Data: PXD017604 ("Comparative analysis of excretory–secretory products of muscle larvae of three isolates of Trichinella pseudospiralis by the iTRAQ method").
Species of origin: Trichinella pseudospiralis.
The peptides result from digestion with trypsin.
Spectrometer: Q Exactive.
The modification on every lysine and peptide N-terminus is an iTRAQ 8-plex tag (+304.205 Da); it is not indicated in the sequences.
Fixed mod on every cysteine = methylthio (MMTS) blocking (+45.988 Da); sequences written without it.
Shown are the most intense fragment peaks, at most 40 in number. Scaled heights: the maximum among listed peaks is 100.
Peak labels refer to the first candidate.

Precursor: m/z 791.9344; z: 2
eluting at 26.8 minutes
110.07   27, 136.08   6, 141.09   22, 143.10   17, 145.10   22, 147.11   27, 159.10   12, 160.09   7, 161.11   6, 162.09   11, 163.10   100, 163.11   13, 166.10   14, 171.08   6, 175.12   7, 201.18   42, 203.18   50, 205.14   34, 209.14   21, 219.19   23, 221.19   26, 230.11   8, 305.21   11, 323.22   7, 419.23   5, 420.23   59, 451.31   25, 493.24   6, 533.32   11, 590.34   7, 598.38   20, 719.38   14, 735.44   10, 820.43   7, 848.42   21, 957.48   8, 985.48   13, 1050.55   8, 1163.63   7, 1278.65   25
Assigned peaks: 110.07 -> Imm-H, 420.23 -> b1, 451.31 -> y1, 493.24 -> b6^2+, 533.32 -> b2, 590.34 -> b3, 598.38 -> y2, 719.38 -> b4, 735.44 -> y3, 820.43 -> a5, 848.42 -> b5, 957.48 -> a6, 985.48 -> b6, 1050.55 -> y6, 1163.63 -> y7
Putative peptide: DLGEEHFK
Confidence: firm
Molecular formula: C57[13C]14H111N17[15N]2O21 | Mass error: -4.4 ppm | Matched intensity: 32% | Bonds covered: 7 of 7 | Precursor neutral mass: 1581.854 Da